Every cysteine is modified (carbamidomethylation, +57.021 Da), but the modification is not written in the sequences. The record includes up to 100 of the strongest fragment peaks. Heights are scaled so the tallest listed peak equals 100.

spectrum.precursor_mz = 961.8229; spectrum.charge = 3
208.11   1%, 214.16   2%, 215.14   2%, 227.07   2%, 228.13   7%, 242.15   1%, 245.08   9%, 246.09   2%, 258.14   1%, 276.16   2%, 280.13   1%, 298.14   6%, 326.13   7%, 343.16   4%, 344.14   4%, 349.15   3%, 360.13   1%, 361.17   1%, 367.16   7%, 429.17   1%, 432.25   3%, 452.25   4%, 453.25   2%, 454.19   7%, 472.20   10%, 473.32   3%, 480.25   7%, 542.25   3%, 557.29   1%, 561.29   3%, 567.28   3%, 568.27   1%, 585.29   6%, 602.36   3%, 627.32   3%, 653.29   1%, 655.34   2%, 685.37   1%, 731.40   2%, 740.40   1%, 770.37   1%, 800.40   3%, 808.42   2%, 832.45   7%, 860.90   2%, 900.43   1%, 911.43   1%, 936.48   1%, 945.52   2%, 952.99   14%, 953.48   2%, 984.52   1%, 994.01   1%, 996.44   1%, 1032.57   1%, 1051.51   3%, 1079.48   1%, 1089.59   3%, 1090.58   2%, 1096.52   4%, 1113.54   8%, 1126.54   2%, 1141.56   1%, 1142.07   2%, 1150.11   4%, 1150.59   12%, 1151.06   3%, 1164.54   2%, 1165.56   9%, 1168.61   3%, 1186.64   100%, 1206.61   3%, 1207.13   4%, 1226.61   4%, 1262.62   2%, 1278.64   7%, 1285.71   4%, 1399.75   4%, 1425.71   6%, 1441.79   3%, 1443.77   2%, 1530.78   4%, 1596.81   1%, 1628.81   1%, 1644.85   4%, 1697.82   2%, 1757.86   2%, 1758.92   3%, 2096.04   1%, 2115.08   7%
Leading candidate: EDVQIGQQDLLNMNVPGSITEEGIRK (very high, 99%)
Modified residues: none; Elemental formula: C121H203N35O44S; Precursor mass error: +0.9 ppm; Explained intensity: 54%; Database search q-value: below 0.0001; Protein match: Malate synthase (SMACR_05223, A0A8S8ZTF3); Protein positions: 397-422; Observed mass: 2882.447 Da
Labelled peaks: 1186.64 [y11], 472.20 [b4], 245.08 [b2], 832.45 [y7], 454.19 [b4-H2O], 326.13 [b3-H2O], 228.13 [int. VQ], 585.29 [b5], 1399.75 [y13], 344.14 [b3], 1530.78 [y14], 1644.85 [y15], 1285.71 [y12], 343.16 [int. DVQ], 473.32 [y4], 567.28 [b5-H2O], 1089.59 [y10], 602.36 [y5], 227.07 [b2-H2O], 731.40 [y6], 215.14 [int. IT], 246.09 [int. NM], 1697.82 [b15], 945.52 [y8], 214.16 [int. QI-CO], 1126.54 [b10], 242.15 [int. QI], 568.27 [b5-NH3], 770.37 [b7], 996.44 [b9-NH3], 557.29 [a5], 1032.57 [y9], 984.52 [y18-H2O++], 360.13 [int. NMN], 258.14 [int. GSI], 1141.56 [y21-NH3++], 429.17 [int. GQQD]

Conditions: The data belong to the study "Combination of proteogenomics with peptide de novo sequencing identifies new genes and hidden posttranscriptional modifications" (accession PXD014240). The sample material stems from Sordaria macrospora. The protease here was trypsin.